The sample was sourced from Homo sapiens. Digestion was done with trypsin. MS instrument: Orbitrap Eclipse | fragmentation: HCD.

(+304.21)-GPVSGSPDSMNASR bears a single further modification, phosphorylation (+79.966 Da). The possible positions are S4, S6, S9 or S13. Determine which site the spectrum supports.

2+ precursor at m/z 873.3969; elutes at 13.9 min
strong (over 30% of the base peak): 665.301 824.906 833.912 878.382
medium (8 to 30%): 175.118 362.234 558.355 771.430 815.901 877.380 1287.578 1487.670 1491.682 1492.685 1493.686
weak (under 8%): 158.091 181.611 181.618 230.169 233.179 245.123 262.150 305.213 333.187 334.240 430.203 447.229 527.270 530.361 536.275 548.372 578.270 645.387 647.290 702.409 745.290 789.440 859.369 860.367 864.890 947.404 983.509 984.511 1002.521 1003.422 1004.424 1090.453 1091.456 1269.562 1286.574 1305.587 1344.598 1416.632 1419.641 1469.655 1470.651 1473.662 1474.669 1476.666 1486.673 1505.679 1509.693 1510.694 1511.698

So it is S6: (+304.21)-GPVSGS(+79.97)PDSMNASR. Modification at S6 explains b4 at 645.387 and b5 at 702.409; modification at S4 does not. y6 at 665.301 and y8 at 877.380: consistent with S6, not with S9. Placement on S6 fits y3 at 333.187, y6 at 665.301 and y8 at 877.380; placement on S13 does not.

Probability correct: 0.99
Interpreted peaks: 158.09 is y1-NH3, 175.12 is y1, 245.12 is y2-NH3, 262.15 is y2, 305.21 is intact tag, 333.19 is y3, 334.24 is a1, 362.23 is b1, 430.20 is y4-NH3, 447.23 is y4, 530.36 is a3, 558.36 is b3, 578.27 is y5, 645.39 is b4, 647.29 is y6-H2O, 665.30 is y6, 702.41 is b5, 771.43 is b6-H3PO4, 859.37 is y8-H2O, 860.37 is y8-H2O M+1, 877.38 is y8, 983.51 is b8-H3PO4, 984.51 is b8-H3PO4 M+1, 1003.42 is y10-H3PO4, 1090.45 is y11-H3PO4, 1286.57 is y13-H3PO4